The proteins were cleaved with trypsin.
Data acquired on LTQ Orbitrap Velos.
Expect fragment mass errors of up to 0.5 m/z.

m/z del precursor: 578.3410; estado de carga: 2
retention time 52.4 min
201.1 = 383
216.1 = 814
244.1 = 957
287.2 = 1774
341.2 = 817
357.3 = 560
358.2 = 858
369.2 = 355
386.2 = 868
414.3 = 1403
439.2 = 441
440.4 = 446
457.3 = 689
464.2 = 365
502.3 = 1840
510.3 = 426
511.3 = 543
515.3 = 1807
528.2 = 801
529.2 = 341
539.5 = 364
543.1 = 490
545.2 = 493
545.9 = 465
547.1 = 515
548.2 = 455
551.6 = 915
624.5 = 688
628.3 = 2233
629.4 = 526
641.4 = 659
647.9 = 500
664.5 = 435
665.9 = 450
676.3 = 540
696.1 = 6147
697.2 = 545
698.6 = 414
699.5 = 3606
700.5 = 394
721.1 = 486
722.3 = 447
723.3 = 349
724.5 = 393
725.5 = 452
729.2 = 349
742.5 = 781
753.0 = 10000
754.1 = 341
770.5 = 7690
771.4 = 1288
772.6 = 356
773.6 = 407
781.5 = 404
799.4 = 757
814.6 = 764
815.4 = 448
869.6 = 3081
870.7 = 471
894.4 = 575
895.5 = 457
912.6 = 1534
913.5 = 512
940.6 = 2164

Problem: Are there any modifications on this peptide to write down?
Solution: None to report.

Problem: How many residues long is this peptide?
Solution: 12 residues long.

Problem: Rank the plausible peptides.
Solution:
* TNAVAAITGLPK (99%)

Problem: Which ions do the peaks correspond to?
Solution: 770.5 (y8), 699.5 (y7), 869.6 (y9), 628.3 (y6), 940.6 (y10), 515.3 (y5), 287.2 (b3), 912.6 (b10), 414.3 (y4), 771.4 (y8 iso1), 244.1 (y2), 386.2 (b4), 358.2 (a4), 341.2 (y7-H2O²⁺), 216.1 (b2), 528.2 (b6), 742.5 (b8), 799.4 (b9), 457.3 (b5), 641.4 (b7), 894.4 (b10-H2O), 357.3 (y3), 511.3 (b6-NH3), 629.4 (y6 iso1), 913.5 (b10 iso1), 870.7 (y9 iso1), 439.2 (b5-H2O), 510.3 (b6-H2O), 781.5 (b9-H2O), 700.5 (y7 iso1), 369.2 (b4-NH3), 529.2 (b6 iso1)

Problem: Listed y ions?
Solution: y2, y3, y4, y5, y6, y7, y8, y9 and y10.

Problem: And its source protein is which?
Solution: Enkurin, TRPC channel interacting protein (ENKUR, A0A8V0XEW6), residues 106 to 117.

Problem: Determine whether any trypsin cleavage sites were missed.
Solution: None were missed.

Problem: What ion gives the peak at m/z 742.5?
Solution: The ion at m/z 742.5 is b8, corresponding to the first 8 residues (TNAVAAIT), charge 1+.